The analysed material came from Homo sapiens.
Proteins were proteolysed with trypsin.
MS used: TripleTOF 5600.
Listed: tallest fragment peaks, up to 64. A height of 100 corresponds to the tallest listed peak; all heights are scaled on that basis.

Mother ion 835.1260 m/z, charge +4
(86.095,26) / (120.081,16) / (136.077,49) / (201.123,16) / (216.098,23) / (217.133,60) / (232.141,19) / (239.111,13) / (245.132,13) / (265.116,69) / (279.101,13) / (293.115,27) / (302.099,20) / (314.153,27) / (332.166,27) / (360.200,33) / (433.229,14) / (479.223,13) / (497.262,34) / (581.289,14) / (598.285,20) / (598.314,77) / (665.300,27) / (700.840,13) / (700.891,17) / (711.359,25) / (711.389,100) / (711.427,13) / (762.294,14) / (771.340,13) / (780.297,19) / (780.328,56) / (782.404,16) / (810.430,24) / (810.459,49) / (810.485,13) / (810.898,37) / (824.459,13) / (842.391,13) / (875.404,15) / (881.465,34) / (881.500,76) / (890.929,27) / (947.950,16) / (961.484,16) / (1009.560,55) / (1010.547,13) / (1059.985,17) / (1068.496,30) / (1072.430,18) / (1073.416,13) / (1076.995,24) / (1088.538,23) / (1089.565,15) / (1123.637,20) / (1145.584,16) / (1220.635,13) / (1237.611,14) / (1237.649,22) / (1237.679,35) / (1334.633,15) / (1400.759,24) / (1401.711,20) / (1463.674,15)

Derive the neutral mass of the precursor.
Take the m/z, subtract 1.00728, multiply what remains by 4, and you get 3336.475 Da.

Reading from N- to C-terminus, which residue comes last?
That is arginine (R).

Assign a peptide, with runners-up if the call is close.
YEPFSFADDIGSNNC[Carbamidomethyl]GYYDLQAVLTHQGR (confidence 0.99)

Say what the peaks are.
Imm-L/I (86.10), Imm-F (120.08), Imm-Y (136.08), internal PF-CO (217.13), y2 (232.14), internal PF (245.13), a2 (265.12), internal YD (279.10), b2 (293.12), internal ADD (302.10), y3 (360.20), y4 (497.26), y5-NH3 (581.29), y5 (598.31), internal PFSFAD (665.30), y6 (711.39), b6 (771.34), y13++ (782.40), y7 (810.46), y8 (881.50), y15++ (890.93), y16++ (947.95), y9 (1009.56), y19-NH3++ (1068.50), b9 (1072.43), y19++ (1077.00), y11-NH3 (1220.64), y11 (1237.68)

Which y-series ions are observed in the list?
y2, y3, y4, y5, y6, y7, y8, y9, y11, y13, y15, y16 and y19.

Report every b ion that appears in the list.
b2, b6 and b9.

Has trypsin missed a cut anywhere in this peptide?
No.

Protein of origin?
Ubiquitin carboxyl-terminal hydrolase 14 (USP14, P54578), residues 401 to 429.